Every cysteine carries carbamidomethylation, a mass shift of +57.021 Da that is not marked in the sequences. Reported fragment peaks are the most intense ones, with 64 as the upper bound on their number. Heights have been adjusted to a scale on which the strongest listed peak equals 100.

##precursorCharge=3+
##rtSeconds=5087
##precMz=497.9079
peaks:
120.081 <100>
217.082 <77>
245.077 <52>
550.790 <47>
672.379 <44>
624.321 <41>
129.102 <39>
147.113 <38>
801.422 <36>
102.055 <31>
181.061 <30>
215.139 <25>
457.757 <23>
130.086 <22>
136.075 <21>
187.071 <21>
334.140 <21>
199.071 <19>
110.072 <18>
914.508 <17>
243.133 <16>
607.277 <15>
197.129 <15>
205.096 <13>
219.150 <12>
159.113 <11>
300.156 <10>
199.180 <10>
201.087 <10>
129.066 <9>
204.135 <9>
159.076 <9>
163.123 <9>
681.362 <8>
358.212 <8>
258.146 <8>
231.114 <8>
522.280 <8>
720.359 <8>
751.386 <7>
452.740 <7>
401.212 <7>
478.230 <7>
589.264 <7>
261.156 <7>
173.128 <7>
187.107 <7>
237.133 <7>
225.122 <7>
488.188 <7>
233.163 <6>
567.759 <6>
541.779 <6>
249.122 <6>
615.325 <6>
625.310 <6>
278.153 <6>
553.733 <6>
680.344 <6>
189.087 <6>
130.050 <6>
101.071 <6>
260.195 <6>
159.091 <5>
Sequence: DEFGELEGTRPNK
Posterior probability: 0.99
PTMs: none | Chemical formula: C63H98N18O24 | Calculated mass: 1490.7001 Da | Explained intensity: 70% | Protein match: Zinc finger and BTB domain-containing protein 21 (ZBTB21, Q9ULJ3) | Residues: 532-544 | Species: Homo sapiens | Observed mass: 1490.702 Da | Residues whose order the peaks leave open: D1-E2, G8-R10
Ions assigned: 102.055 is immonium E, 120.081 is immonium F, 129.102 is y1-H2O, 130.086 is y1-NH3, 147.113 is y1, 159.076 is int(GT), 187.071 is int(GE), 205.096 is int(FG), 215.139 is int(EL-CO), 217.082 is a2, 225.122 is int(EL-H2O), 243.133 is int(EL), 245.077 is b2, 261.156 is y2, 300.156 is int(GEL), 334.140 is int(EFG), 358.212 is y3, 401.212 is y7 2+, 457.757 is y8 2+, 522.280 is y9 2+, 541.779 is y10-H2O 2+, 550.790 is y10 2+, 567.759 is b10 2+, 607.277 is b11-H2O 2+, 615.325 is y11-H2O 2+, 624.321 is y11 2+, 672.379 is y6, 801.422 is y7, 914.508 is y8

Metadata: The origin of the sample is Homo sapiens. Digestion of the proteins employed trypsin. These are HCD spectra.